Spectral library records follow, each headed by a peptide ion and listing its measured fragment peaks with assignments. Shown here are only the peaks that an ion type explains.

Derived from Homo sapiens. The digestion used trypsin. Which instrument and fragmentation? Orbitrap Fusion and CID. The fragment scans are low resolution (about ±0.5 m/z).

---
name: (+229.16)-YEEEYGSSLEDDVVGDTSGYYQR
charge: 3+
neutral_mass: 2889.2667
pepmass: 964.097
mz: [466.32, 629.34, 651.28, 686.29, 687.38, 708.85, 773.31, 780.34, 814.63, 823.89, 864.39, 873.77, 914.12, 922.98, 943.34, 946.04, 989.16, 990.34, 1000.07, 1046.16, 1047.30, 1050.39, 1059.43, 1087.25, 1088.39, 1093.85, 1102.90, 1122.53, 1127.35, 1131.30, 1145.15, 1146.21, 1174.22, 1203.94, 1212.66, 1287.36, 1288.31, 1294.65, 1416.53, 1646.74, 1745.84, 1746.80]
h: [40, 18, 6, 43, 11, 13, 29, 22, 7, 23, 18, 100, 13, 69, 54, 11, 19, 8, 11, 87, 35, 13, 62, 23, 7, 43, 8, 24, 9, 6, 34, 15, 11, 13, 39, 18, 7, 17, 9, 10, 15, 6]
ann: ["y3", "y4", "b3", "y5", "y5+i", "b10(2+)", "y6", "b4", "b12-H2O(2+)", "b12(2+)", "b13-H2O(2+)", "b13(2+)", "b14-H2O(2+)", "b14(2+)", "b5", "y17(2+)", "y8", "y8+i", "b16-H2O(2+)", "y9", "y9+i", "b17-H2O(2+)", "b17(2+)", "b7", "b7+i", "b18-H2O(2+)", "b18(2+)", "b19-H2O(2+)", "y10-H2O", "b19(2+)", "y10", "y10+i", "b8", "b20-H2O(2+)", "b20(2+)", "b9", "b9+i", "b21(2+)", "b10", "b12", "b13", "b13+i"]
Match probability: 0.99

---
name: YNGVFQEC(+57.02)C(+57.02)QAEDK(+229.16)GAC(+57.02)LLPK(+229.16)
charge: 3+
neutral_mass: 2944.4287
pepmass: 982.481
mz: [376.36, 417.22, 473.39, 474.31, 564.28, 586.48, 587.47, 699.43, 700.62, 789.13, 795.02, 838.45, 859.38, 860.49, 1035.94, 1044.18, 1054.43, 1119.21, 1124.01, 1180.66, 1228.96, 1237.35]
h: [2, 2, 57, 15, 2, 9, 3, 3, 2, 2, 4, 6, 5, 2, 17, 4, 3, 6, 3, 7, 100, 31]
ann: ["y1", "b4-NH3", "y2", "y2+i", "b5-NH3", "y3", "y3+i", "y4", "y4+i", "y16(3+)", "y10(2+)", "b7", "y5", "y5+i", "b16-NH3(2+)", "b16(2+)", "y14(2+)", "y15(2+)", "b17(2+)", "b18(2+)", "b19-NH3(2+)", "b19(2+)"]
Match probability: 0.99

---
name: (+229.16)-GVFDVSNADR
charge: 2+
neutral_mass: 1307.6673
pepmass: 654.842
mz: [287.27, 358.29, 386.24, 475.31, 533.29, 545.27, 562.23, 643.17, 646.05, 648.53, 661.30, 662.43, 747.32, 776.41, 816.47, 834.29, 923.31, 948.30, 1019.42, 1134.16]
h: [7, 7, 10, 5, 9, 4, 5, 13, 32, 100, 50, 5, 15, 15, 4, 8, 17, 7, 7, 39]
ann: ["b1", "a2", "b2", "y4", "b3", "y5-NH3", "y5", "y6-H2O", "p-H2O(2+)", "b4", "y6", "y6+i", "b5", "y7", "b6-H2O", "b6", "y8", "b7", "b8", "b9"]
Match probability: 0.99